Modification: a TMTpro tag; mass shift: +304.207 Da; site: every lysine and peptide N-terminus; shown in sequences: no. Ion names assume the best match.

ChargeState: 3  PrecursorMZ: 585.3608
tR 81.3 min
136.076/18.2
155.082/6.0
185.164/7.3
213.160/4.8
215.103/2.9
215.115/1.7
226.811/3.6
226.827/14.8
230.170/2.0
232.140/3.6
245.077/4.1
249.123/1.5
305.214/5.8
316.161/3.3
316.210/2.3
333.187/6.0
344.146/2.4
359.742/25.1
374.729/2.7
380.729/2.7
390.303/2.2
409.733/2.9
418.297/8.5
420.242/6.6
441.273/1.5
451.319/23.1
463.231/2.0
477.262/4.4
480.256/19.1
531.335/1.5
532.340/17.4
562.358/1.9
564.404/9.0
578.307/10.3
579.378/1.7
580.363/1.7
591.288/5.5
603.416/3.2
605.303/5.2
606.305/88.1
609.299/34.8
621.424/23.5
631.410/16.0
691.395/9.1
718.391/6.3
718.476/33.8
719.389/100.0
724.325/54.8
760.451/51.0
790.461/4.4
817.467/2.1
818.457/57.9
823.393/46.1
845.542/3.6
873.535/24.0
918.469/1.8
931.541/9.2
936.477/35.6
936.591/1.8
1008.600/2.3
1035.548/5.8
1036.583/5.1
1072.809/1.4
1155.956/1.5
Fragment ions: Y immonium (136.076); intact tag (305.214); y4^2 (359.742); a1 (390.303); b1 (418.297); y5^2 (441.273); y1 (451.319); b2 (532.340); y2 (564.404); a3 (603.416); y3 (621.424); b3 (631.410); y4 (718.476); b4 (760.451); a5 (845.542); b5 (873.535)
Putative peptide: LNVELYPGLK
Reliability: high, 99%
PTMs: only the fixed ones | Monoisotopic mass: 1753.0635 Da | Error: -1.7 ppm | Backbone bonds with an ion: 9 of 9 | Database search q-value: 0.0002 | Protein: Aminopeptidase (Bd1518, Q6MMV5) | Residues whose order the peaks leave open: none
Probable co-eluting peptide: DGEIVIVDEFTGR, 3+, precursor 585.31. Ions: y2 (232.140); y3 (333.187); b2 (477.262); y4 (480.256); b3 (606.305); y5 (609.299); b4 (719.389); y6 (724.325); b5 (818.457); y7 (823.393); b6 (931.541); y8 (936.477); y9 (1035.548)

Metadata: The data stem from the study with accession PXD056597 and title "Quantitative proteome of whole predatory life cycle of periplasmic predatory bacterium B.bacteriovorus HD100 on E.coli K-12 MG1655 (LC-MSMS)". Species: Bdellovibrio bacteriovorus HD100. Recorded for this sample: strain: HD100 and K-12 MG1655; material: cell pellet; genotype: wild type; medium: Ca/HEPES buffer. The proteins were cleaved with trypsin. Acquisition instrument: Orbitrap Fusion Lumos.